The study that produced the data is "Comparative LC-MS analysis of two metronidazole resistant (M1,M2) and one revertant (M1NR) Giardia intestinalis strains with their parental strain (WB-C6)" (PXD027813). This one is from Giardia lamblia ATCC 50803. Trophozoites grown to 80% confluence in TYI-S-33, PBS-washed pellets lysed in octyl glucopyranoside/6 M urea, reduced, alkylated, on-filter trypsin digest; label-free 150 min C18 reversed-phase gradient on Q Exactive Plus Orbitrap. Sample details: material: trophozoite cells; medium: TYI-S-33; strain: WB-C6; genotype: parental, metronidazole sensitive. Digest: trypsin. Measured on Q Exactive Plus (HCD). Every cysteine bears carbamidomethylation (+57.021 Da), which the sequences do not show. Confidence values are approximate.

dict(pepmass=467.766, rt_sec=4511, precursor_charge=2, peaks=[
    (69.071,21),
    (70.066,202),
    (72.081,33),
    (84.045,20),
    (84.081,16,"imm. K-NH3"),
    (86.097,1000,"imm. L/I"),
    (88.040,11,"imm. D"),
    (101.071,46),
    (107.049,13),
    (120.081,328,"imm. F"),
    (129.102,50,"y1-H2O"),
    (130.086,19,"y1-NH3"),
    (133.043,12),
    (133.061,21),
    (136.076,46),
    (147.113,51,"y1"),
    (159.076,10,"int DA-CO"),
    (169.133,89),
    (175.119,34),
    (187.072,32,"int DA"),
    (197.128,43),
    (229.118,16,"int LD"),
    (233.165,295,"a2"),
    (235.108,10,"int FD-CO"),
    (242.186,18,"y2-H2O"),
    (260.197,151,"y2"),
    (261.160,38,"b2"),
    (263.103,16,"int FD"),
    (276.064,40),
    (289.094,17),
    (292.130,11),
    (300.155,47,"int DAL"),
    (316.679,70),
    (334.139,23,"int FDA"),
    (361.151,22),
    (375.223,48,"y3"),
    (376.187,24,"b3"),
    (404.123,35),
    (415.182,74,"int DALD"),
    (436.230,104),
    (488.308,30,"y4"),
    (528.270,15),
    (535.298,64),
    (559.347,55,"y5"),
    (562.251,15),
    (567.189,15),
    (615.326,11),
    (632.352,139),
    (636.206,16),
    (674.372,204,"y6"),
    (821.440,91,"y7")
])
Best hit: LFDALDLK, probability 99%
Formula: C44H71N9O13
Share of listed intensity explained: 70%
Backbone bonds with an ion: 7 of 7
Protein: Farnesyl diphosphate synthase (GL50803_006633, A8B433)
Position in protein: 351-358
Species: Giardia intestinalis
Observed mass: 933.517 Da
Likely co-fragmented peptide: DCQYSIPVFNR [z=3] - y1 175.12, b2 276.06, b3 404.12, y3 436.23, y4 535.30, b4 567.19, y5 632.35